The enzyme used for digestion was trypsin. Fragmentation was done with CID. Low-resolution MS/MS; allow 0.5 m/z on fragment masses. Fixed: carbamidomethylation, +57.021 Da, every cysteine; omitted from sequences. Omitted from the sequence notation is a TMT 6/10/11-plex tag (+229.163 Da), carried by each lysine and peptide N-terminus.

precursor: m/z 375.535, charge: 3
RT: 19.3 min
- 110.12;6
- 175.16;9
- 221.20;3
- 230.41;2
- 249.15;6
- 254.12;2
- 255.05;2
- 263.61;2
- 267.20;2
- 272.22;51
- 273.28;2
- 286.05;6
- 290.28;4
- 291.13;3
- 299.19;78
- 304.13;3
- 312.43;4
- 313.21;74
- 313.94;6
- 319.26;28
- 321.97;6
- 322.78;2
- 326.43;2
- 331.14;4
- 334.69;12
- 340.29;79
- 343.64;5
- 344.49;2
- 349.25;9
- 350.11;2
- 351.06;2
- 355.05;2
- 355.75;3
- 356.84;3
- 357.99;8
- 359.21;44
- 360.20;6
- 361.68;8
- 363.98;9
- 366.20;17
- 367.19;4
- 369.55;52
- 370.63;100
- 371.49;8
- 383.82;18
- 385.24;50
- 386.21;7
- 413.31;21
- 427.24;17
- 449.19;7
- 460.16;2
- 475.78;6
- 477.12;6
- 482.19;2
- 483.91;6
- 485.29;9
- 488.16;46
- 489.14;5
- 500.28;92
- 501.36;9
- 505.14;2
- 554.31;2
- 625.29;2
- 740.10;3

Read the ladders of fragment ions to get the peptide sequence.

Precursor: m/z 375.535; charge: 3+; neutral mass: 1123.583 Da.

y ladder (C-terminus first), start = water + proton (19.018):
y1 175.16: +156.14 = R
y2 272.22: +97.06 = P
y3 385.24: +113.02 = L/I
y4 500.28: +115.04 = D
Delta (MH+ - last y): 624.31 = a gap, left open

Start at 1.007 (a proton) and follow the b series from the N-terminus:
b1 359.21: +358.20 = E with the terminal +229.16
b2 488.16: +128.95 = E
b3 625.29: +137.13 = H

EEHDIPR is the matched peptide, and its calculated mass is 1123.582 Da. Note that the steps do not separate L from I.

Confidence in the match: firm
Ion assignments: 110.12: Imm-H, 175.16: y1, 272.22: y2, 313.21: b3++, 319.26: y5++, 331.14: a1, 359.21: b1, 360.20: b1 13C, 361.68: b4-H2O++, 369.55: precursor-H2O+++, 370.63: b4++, 383.82: y6++, 385.24: y3, 386.21: y3 13C, 427.24: b5++, 475.78: b6++, 488.16: b2, 489.14: b2 13C, 500.28: y4, 501.36: y4 13C, 625.29: b3